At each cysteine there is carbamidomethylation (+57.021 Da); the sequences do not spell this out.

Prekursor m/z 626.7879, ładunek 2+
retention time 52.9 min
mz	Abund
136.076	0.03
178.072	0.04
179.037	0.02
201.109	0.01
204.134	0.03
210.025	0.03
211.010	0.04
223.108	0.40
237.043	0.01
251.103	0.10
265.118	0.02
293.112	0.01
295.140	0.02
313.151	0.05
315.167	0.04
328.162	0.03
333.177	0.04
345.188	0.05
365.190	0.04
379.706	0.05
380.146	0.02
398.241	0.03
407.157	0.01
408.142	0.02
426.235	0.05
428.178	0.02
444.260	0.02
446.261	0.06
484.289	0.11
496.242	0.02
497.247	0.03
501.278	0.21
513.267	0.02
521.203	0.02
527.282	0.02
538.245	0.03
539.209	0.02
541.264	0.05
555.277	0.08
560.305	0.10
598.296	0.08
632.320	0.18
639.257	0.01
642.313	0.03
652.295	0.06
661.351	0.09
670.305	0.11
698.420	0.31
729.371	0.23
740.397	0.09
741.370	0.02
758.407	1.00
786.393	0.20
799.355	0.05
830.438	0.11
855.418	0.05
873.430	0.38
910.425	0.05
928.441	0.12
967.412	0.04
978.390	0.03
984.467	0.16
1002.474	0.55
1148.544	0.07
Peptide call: SYEDPTNIQ(deam)GK
Match confidence: 99%
Close rivals: -
Modified residues: deamidation on Q9
Monoisotopic mass: 1251.5619 Da
Precursor error: -0.5 ppm
Cleavages seen: 8 of 10
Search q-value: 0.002
Protein match: Spectrin alpha chain, erythrocytic 1 (SPTA1, P02549)
Location: 80-90
Species: Homo sapiens
Precursor neutral mass: 1251.561 Da
Ions assigned: 136.08: imm. Y, 204.13: y2, 223.11: a2, 251.10: b2, 265.12: int(YE-CO), 293.11: int(YE), 295.14: int(PTN-H2O), 313.15: int(PTN), 315.17: y3-H2O, 333.18: y3, 379.71: y7 2+, 380.15: b3, 408.14: int(YED), 426.24: int(PTNI), 428.18: int(DPTN), 446.26: y4, 555.28: int(PTNIQ(deam)), 560.31: y5, 661.35: y6, 740.40: y7-H2O, 758.41: y7, 855.42: y8-H2O, 873.43: y8, 984.47: y9-H2O, 1002.47: y9

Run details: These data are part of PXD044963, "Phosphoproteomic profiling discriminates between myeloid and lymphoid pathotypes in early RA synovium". Organism(s): Homo sapiens. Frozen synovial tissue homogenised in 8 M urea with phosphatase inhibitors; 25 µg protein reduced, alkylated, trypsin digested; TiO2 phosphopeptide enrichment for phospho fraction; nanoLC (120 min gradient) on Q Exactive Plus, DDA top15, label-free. The proteins underwent trypsin digestion.